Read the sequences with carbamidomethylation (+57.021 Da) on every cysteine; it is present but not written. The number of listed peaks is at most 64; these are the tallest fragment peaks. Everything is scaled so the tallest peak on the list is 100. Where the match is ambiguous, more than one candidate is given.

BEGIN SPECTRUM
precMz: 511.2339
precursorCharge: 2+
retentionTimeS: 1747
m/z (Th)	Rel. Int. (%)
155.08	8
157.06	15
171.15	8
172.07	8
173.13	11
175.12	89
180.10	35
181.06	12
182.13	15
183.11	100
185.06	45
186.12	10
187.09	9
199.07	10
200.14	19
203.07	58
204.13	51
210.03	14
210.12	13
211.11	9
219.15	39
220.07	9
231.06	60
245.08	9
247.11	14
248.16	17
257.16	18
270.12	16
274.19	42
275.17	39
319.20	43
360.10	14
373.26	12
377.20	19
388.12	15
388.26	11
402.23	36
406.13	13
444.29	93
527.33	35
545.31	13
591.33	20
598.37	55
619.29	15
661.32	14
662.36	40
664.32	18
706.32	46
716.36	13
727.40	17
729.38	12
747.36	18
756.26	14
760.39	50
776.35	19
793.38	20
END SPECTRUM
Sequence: DDEAM[+15.9949]AVVR - very high
Modified residues: oxidation on M5 | Intensity explained: 36% | Bonds covered: 7 of 8 | Observed mass: 1020.453 Da
Assignments: y4 444.29, y1 175.12, b2 231.06, a2 203.07, y6-CH4SO 598.37, y2 274.19, y6 662.36, y5-CH4SO 527.33, y5 591.33, y2-NH3 257.16, b3 360.10, y3 373.26

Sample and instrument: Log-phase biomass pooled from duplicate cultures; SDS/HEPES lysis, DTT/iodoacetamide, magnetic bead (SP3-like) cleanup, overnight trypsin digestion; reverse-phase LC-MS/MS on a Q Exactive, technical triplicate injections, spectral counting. The sample: organism: Thalassiosira pseudonana; strain: CCMP1335; material: whole cells; treatment: cobalt added (no zinc); time: log phase; medium: EDTA-buffered trace metal seawater medium. The enzyme used for digestion was trypsin. MS instrument: Q Exactive.